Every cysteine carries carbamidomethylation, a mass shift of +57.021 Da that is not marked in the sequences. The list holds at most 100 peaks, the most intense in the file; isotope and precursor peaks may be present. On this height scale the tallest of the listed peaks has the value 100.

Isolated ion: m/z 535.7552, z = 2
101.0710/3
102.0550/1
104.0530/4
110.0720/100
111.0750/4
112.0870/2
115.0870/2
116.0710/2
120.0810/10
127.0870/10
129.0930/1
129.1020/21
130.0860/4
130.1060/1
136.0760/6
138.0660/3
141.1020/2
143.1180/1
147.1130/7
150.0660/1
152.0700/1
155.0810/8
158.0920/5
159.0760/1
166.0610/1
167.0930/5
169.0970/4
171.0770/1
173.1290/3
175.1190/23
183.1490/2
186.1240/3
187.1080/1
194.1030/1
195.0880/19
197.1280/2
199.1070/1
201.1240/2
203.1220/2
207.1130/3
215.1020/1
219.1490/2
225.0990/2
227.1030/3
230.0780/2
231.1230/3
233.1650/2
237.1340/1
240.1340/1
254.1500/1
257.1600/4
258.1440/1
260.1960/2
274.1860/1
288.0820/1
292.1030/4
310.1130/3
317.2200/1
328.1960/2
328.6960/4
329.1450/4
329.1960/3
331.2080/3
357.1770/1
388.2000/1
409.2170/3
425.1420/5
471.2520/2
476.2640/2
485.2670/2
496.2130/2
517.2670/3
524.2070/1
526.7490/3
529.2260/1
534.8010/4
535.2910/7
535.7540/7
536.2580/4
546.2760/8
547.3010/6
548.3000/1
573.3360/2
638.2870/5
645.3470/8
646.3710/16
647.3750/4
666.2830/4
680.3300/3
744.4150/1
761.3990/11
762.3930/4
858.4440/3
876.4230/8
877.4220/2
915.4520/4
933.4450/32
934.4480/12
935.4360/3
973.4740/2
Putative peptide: HGDDVAAMVR (99%)
Monoisotopic mass: 1069.4975 Da; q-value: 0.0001; Source protein: Nucleolar protein 16 (nop-16, Q7S0I1); Protein's organism: Neurospora crassa; Order not fixed by the main ion series: none
Peak annotations:
immonium H: 110.0720
y9+: 933.4450
y1+: 175.1190
b2+: 195.0880
y6+: 646.3710
y9+ M+1: 934.4480
y7+: 761.3990
y8+: 876.4230
p++: 535.7540
y5+: 547.3010
b4+: 425.1420
a2+: 167.0930
a7+: 638.2870
y1-NH3+: 158.0920
b7+: 666.2830
y6+ M+1: 647.3750
immonium M: 104.0530
y2-NH3+: 257.1600
p++ M+1: 536.2580
immonium H M+1: 111.0750
b3-H2O+: 292.1030
b3+: 310.1130
p-H2O++: 526.7490
a5+: 496.2130
y8+ M+1: 877.4220
y4+: 476.2640
immonium R-NH3: 112.0870
y3-NH3+: 388.2000
internal-DV: 215.1020
internal-DV-CO: 187.1080
b5+: 524.2070
y5+ M+1: 548.3000
y2+: 274.1860
internal-DVAA: 357.1770
internal-GDD: 288.0820

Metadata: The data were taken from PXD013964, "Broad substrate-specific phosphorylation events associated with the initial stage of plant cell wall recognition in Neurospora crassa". Sample species: Neurospora crassa. The protein sample was treated with trypsin for digestion. Spectrometer: Q Exactive.